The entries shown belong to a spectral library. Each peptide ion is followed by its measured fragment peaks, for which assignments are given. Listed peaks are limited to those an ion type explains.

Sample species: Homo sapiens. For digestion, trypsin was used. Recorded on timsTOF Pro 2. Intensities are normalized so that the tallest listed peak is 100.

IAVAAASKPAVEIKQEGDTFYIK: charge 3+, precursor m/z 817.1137
384.220:1 internal ASKP
426.270:3 b5
497.312:1 b6
584.342:2 b7
638.385:1 internal PAVEIK
712.428:2 b8
786.401:1 y6
843.420:5 y7
954.456:1 y8-H2O
972.470:6 y8
977.012:3 y17(2+)
1100.524:8 y9
1108.627:4 b12
1221.715:2 b13
1228.613:7 y10
1341.691:12 y11
1477.864:3 b15
1606.901:3 b16
1737.892:13 y15
1953.016:8 y17
2024.062:19 y18
2077.065:2 y19-H2O
2095.099:23 y19
2148.101:2 y20-H2O
2166.135:43 y20
2190.169:4 b21
2248.190:2 y21-NH3
2265.190:31 y21
2336.239:17 y22
2449.317:100 precursor
Confidence: very strong, 99%